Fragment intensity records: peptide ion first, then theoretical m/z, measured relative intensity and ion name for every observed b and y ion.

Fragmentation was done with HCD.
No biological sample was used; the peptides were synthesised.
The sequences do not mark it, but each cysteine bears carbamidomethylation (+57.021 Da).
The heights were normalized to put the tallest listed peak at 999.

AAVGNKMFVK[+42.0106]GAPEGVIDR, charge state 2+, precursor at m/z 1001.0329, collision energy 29
175.119	360	y(1)
242.150	60	b(3)
299.171	60	b(4)
403.230	160	y(3)
413.214	60	b(5)
541.309	160	b(6)
559.320	260	y(5)
672.350	400	b(7)
688.362	50	y(6)
785.415	769	y(7)
794.929	180	y(14)^2
819.418	190	b(8)
851.951	70	y(15)^2
856.452	200	y(8)
880.462	350	y(16)^2
913.474	999	y(9)
918.487	190	b(9)
929.996	250	y(17)^2
1083.579	949	y(10)
1088.592	230	b(10)
1182.648	599	y(11)
1216.651	250	b(12)
1329.716	919	y(12)
1460.757	779	y(13)

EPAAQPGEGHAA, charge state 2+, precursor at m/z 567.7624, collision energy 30
161.092	10	y(2)
298.151	50	y(3)
319.648	40	y(7)^2
355.172	50	y(4)
484.215	20	y(5)
497.235	30	b(5)
503.241	40	y(11)^2
541.237	50	y(6)
638.289	999	y(7)
766.348	40	y(8)
837.374	50	b(9)
908.422	40	y(10)

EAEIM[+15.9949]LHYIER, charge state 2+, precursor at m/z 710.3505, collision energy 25
175.119	470	y(1)
201.087	118	b(2)
304.162	552	y(2)
330.130	364	b(3)
417.246	165	y(3)
443.214	47	b(4)
489.247	153	y(7)^2
545.789	388	y(8)^2
580.309	423	y(4)
590.249	106	b(5)
610.311	458	y(9)^2
645.829	282	y(10)^2
703.333	106	b(6)
717.368	694	y(5)
830.452	388	y(6)
840.392	153	b(7)
977.487	999	y(7)
1003.455	59	b(8)
1090.571	165	y(8)
1116.539	47	b(9)
1219.614	47	y(9)
1245.582	106	b(10)